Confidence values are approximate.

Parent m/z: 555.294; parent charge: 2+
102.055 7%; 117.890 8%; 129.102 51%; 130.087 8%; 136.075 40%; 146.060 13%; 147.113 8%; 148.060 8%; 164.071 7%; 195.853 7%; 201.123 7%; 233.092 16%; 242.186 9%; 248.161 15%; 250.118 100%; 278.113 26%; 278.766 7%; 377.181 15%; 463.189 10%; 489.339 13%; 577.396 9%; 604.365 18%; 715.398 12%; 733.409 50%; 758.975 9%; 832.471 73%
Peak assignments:
147.11: y1 +K
248.16: y2 +T
489.34: y4 +LK
604.37: y5 +D
733.41: y6 +E
832.47: y7 +V
278.11: b2 +NY
377.18: b3 +V
129.10: y1-H2O
130.09: y1-NH3
715.40: y6-H2O
250.12: a2
242.19: int LK
102.06: imm(E)
136.08: imm(Y)
Candidate: NYVEDLKTK
Estimated probability: 0.99
Other candidates: none in contention
Mods: none
Elemental formula: C49H80N12O17
Calculated monoisotopic mass: 1108.5764 Da
Explained intensity: 81%
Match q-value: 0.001
Taxon: Blautia producta
Observed mass: 1108.573 Da
Order not fixed by the main ion series: N1-Y2, L6-K7

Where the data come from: The sample was sourced from Blautia producta ATCC 27340 = DSM 2950. These conditions combined YCFA or BHI medium, different pH values and supplements (yeast extract, short-chain fatty acids or LPS). Full proteomes and low-molecular-weight fractions (after acidic or basic depletion of large proteins) were analysed by bottom-up proteomics, and two conditions were also analysed by top-down proteomics. Experimental condition: strain: DSM 2950; genome: CP039126; material: cells; time: exponential phase; medium: YCFA; extract: low-molecular-weight fraction, basic depletion (ACN/TEAB). Digest: trypsin. Peptides were fragmented with HCD.